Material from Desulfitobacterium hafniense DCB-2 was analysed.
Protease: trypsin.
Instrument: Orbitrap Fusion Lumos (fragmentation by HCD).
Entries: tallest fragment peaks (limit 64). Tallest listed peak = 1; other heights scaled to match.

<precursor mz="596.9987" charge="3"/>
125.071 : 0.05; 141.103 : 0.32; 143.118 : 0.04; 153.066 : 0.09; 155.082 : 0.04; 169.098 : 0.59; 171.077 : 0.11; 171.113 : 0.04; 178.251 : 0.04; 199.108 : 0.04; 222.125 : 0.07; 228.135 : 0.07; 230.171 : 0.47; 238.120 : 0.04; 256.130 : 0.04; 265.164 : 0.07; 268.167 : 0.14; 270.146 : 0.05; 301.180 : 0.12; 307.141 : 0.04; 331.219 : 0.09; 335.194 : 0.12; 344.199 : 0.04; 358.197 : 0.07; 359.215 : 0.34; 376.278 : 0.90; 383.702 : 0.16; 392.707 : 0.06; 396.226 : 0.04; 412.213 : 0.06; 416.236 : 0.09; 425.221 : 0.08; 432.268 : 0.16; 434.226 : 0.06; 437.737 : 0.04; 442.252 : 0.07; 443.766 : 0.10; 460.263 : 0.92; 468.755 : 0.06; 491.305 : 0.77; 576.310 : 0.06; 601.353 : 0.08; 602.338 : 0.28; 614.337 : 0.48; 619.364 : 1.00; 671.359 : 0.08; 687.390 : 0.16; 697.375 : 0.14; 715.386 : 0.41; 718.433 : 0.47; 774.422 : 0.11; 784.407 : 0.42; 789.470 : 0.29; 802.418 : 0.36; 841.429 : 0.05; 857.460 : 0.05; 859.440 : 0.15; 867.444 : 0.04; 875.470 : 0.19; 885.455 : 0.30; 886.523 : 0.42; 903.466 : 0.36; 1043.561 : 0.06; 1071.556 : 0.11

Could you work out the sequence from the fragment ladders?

The precursor m/z of 596.9987 at charge 3+ translates to a neutral mass of 1787.974 Da.

Starting from water plus a proton (19.018), the y series reads from the C-terminus:
y1 376.278: +357.260 = K(+229.16)
y2 491.305: +115.027 = D
y3 619.364: +128.059 = Q
y4 718.433: +99.069 = V
y5 789.470: +71.037 = A
y6 886.523: +97.053 = P
Beyond the last y ion, up to the whole peptide (MH+): 902.46 = an unread stretch

b series (read from the N-terminus; start 1.007, a proton):
b1 359.215: +358.208 = E with the terminal +229.16
b2 460.263: +101.048 = T
b4 614.337: +154.074 = a gap, perhaps G + P
b5 715.386: +101.049 = T
b6 802.418: +87.032 = S
b7 903.466: +101.048 = T
b9 1071.556: +168.090 = a gap, perhaps A + P

Result: (tmt)-ET<154.074>TSTPAVQDK(tmt), incomplete where a mass is shown.

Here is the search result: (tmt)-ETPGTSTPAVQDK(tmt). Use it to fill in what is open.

- PG: calculated 154.074, observed 154.074
Total: 1787.967 Da calculated, 1787.974 Da from the precursor.

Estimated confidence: 99%
Peak labels:
- 141.10: internal-PA-CO
- 143.12: internal-AV-CO
- 155.08: internal-PG
- 169.10: internal-PA
- 171.11: internal-AV
- 199.11: internal-TP
- 228.14: internal-VQ
- 230.17: tag ion
- 238.12: internal-TPG-H2O
- 256.13: internal-TPG
- 268.17: internal-PAV
- 270.15: internal-TPA
- 301.18: y3-H2O++
- 331.22: a1
- 359.22: b1
- 376.28: y1
- 396.23: internal-PAVQ
- 432.27: a2
- 442.25: b2-H2O
- 443.77: y6++
- 460.26: b2
- 491.31: y2
- 601.35: y3-H2O
- 602.34: y3-NH3
- 614.34: b4
- 619.36: y3
- 687.39: a5
- 697.38: b5-H2O
- 715.39: b5
- 718.43: y4
- 774.42: a6
- 784.41: b6-H2O
- 789.47: y5
- 802.42: b6
- 875.47: a7
- 885.46: b7-H2O
- 886.52: y6
- 903.47: b7
- 1043.56: a9
- 1071.56: b9